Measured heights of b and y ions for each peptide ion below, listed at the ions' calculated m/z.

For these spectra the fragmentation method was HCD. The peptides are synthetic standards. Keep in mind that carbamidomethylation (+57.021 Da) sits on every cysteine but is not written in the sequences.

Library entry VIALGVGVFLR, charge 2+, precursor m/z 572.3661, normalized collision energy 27
1044.656, 2% y10
931.572, 100% y9
860.535, 31% y8
747.451, 76% y7
690.430, 14% y6
610.392, 1% b7
591.361, 33% y5
553.371, 3% b6
534.340, 4% y4
522.832, 1% y10^2
466.290, 3% y9^2
454.302, 5% b5
435.271, 5% y3
430.771, 2% y8^2
397.281, 5% b4
288.203, 2% y2
284.197, 42% b3
213.160, 42% b2
175.119, 3% y1

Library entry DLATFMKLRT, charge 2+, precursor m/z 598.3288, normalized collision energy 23
967.539, 27% y8
920.491, 7% b8
896.502, 38% y7
795.455, 40% y6
679.312, 7% b6
648.386, 35% y5
540.815, 67% y9^2
538.800, 90% b9^2
517.346, 21% y4
484.273, 100% y8^2
448.755, 49% y7^2
401.203, 20% b4
398.231, 7% y6^2
389.251, 18% y3
300.155, 34% b3
276.167, 16% y2
229.118, 36% b2
120.066, 4% y1

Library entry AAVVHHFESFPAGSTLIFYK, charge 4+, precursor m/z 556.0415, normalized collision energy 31
1125.548, 31% b10
999.551, 6% y9
978.479, 15% b9
956.491, 3% b18^2
928.514, 24% y8
891.447, 13% b8
871.492, 9% y7
784.460, 26% y6
762.405, 8% b7
719.349, 7% b14^2
717.374, 5% y19^3
683.413, 53% y5
675.833, 25% b13^2
647.322, 29% b12^2
622.340, 3% y11^2
615.336, 13% b6
611.804, 18% b11^2
570.329, 100% y4
563.277, 78% b10^2
548.805, 6% y10^2
489.743, 52% b9^2
457.245, 82% y3
446.227, 26% b8^2
408.205, 4% b11^3
392.734, 4% y6^2
342.210, 5% y5^2
341.218, 3% b4
310.176, 54% y2
285.668, 3% y4^2
242.150, 22% b3
147.113, 45% y1
143.081, 28% b2

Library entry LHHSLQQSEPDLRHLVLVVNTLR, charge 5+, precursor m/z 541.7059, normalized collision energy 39
1272.597, 3% b11
1060.517, 8% b9
946.000, 5% b16^2
896.466, 12% b15^2
844.442, 6% b7
839.924, 25% b14^2
822.999, 5% y14^2
814.515, 23% y7
771.395, 19% b13^2
716.959, 6% y12^2
716.384, 17% b6
701.430, 33% y6
602.362, 94% y5
597.980, 6% b15^3
588.325, 12% b5
560.285, 13% b14^3
530.762, 10% b9^2
503.294, 100% y4
475.241, 14% b4
466.241, 21% b8^2
422.725, 14% b7^2
389.251, 18% y3
388.209, 26% b3
358.696, 11% b6^2
288.203, 11% y2
252.150, 4% y4^2
251.150, 58% b2
175.119, 52% y1

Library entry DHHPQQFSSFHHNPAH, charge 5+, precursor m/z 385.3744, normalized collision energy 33
743.324, 4% b12^2
743.322, 4% b6
712.327, 1% y6
615.263, 12% b5
575.268, 8% y5
517.234, 3% y9^2
487.205, 1% b4
473.718, 5% y8^2
445.699, 4% b7^2
438.210, 6% y4
430.202, 3% y7^2
390.152, 32% b3
372.165, 30% b6^2
356.667, 12% y6^2
324.167, 20% y3
316.147, 1% y8^3
308.135, 14% b5^2
288.138, 4% y5^2
253.093, 20% b2
244.106, 1% b4^2
238.114, 1% y6^3
227.114, 12% y2
219.608, 1% y4^2
195.580, 4% b3^2
162.587, 7% y3^2
156.077, 100% y1

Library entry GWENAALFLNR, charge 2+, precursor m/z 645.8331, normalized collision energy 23
1116.547, 1% b10
1047.558, 53% y9
1002.504, 5% b9
918.516, 63% y8
889.420, 7% b8
804.473, 34% y7
742.352, 14% b7
733.436, 100% y6
662.398, 73% y5
629.268, 15% b6
617.322, 4% y10^2
558.231, 34% b5
549.314, 86% y4
524.283, 8% y9^2
487.194, 7% b4
402.246, 35% y3
373.151, 17% b3
289.162, 23% y2
244.108, 91% b2
175.119, 9% y1

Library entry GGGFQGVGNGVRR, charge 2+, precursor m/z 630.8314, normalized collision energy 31
1086.544, 37% b12
814.464, 24% y8
757.443, 13% y7
658.374, 23% y6
603.289, 15% b7
573.810, 16% y11^2
545.299, 20% y10^2
471.765, 21% y9^2
447.199, 12% b5
407.736, 14% y8^2
379.225, 9% y7^2
319.140, 27% b4
175.119, 100% y1
172.072, 9% b3

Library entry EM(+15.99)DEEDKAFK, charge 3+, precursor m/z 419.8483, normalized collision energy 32
866.425, 8% y7
737.383, 30% y6
608.340, 17% y5
521.155, 3% b4
493.313, 14% y4
491.230, 40% y8^2
433.716, 14% y7^2
369.195, 8% y6^2
365.218, 47% y3
304.674, 21% y5^2
294.181, 35% y2
247.160, 10% y4^2
183.113, 10% y3^2
147.113, 100% y1